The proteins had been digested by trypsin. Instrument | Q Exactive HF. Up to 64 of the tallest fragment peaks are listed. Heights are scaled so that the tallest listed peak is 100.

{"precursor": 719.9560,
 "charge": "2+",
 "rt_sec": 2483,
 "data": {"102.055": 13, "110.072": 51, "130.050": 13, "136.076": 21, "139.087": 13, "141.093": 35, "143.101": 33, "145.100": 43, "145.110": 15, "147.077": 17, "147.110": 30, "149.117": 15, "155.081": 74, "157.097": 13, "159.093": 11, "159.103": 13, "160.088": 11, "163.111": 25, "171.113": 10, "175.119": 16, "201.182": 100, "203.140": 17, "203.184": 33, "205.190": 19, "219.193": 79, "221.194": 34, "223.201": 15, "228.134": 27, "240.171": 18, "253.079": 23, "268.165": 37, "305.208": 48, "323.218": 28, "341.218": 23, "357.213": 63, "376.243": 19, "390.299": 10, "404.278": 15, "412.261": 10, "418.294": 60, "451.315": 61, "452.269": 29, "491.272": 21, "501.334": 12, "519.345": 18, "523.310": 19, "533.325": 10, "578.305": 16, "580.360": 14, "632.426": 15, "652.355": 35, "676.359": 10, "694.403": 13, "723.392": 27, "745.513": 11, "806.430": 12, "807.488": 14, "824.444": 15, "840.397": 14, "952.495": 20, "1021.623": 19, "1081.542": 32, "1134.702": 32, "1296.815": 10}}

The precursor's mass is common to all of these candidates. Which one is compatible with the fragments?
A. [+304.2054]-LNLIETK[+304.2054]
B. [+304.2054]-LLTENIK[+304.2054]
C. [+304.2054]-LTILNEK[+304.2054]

C
The b and y ion matches total 3 for A, 5 for B and 9 for C.

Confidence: 99%
Annotated peaks: 102.06 is immonium E; 390.30 is a1; 418.29 is b1; 451.32 is y1; 452.27 is y5-17^2; 501.33 is b2-18; 519.35 is b2; 580.36 is y2; 632.43 is b3; 694.40 is y3; 745.51 is b4; 807.49 is y4; 1021.62 is y6